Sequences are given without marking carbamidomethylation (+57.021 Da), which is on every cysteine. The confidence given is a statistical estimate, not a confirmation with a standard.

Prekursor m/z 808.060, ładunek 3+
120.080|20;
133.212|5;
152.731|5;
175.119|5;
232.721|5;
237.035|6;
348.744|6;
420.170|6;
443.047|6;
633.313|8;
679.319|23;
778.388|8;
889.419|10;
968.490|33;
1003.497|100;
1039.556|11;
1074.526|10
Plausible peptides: {"HVEQTFFLTNMAPQVGEGFNR": "90%"}
Elemental formula: C108H160N30O32S | Theoretical neutral mass: 2421.1536 Da | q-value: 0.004 | From protein: Endonuclease (LOC113494237, A0A7E5VJA9) | Location: 167-187 | Organism: Trichoplusia ni | Stretches of unproven order: H1-F7, L8-M11, P13-Q14, G16-N20
Ion assignments: 1003.497 y9 | 679.319 y6 | 120.080 immonium F | 1074.526 y10 | 889.419 b7 | 778.388 y7 | 175.119 y1

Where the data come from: Organisms in this study: Spodoptera frugiperda and Trichoplusia ni. Recorded for this sample: strain: High Five; material: cells; extract: tryptic peptides, high pH reversed-phase prefractionated; method: MaxQuant Andromeda peak list, HCD FTMS. enzyme=trypsin. Peaks come from MaxQuant's processed lists, in which most multiply charged fragments are given as 1+.